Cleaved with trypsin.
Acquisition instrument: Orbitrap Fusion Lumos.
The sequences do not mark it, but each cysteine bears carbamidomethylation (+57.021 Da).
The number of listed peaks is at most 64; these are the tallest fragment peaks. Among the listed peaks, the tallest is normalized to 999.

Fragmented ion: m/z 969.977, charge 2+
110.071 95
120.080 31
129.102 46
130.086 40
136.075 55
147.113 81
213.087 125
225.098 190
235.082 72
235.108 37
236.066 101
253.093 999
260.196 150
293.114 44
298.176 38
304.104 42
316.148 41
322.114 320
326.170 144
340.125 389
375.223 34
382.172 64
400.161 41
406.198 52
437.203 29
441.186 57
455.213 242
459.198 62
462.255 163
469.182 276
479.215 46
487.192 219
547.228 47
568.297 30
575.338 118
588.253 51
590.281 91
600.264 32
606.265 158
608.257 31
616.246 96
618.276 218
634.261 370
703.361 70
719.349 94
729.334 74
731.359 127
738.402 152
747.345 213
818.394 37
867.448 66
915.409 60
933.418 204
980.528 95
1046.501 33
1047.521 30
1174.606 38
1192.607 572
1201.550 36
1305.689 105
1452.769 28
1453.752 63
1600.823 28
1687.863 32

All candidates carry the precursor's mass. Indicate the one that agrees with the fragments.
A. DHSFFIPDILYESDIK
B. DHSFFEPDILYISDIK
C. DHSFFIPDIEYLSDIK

DHSFFIPDIEYLSDIK, labeled C. Number of matched b and y ions: 14 for A, 13 for B and 17 for C.

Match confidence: very high
Identified fragments:
ion	m/z
b2	253.09
y10	1192.61
b3	340.13
b5	634.26
b3-18	322.11
b4-18	469.18
internal PDIE	455.21
b4	487.19
internal PDIEY	618.28
b6	747.35
a2	225.10
y4	462.26
a5	606.27
y6	738.40
y2	260.20
internal IPD	326.17
internal PDIEYL	731.36
internal PD	213.09
y5	575.34
y11	1305.69
b5-18	616.25
imm H	110.07
y8	980.53
a6	719.35
y1	147.11
b6-18	729.33
b2-18	235.08
y7	867.45
internal SFF	382.17
a4	459.20
imm Y	136.08
internal IEY	406.20
y1-18	129.10
internal YLSD	479.22
internal EY	293.11
internal LSD	316.15
y1-17	130.09
y10-18	1174.61
internal SF	235.11
b10	1201.55
y3	375.22
imm F	120.08
y12	1452.77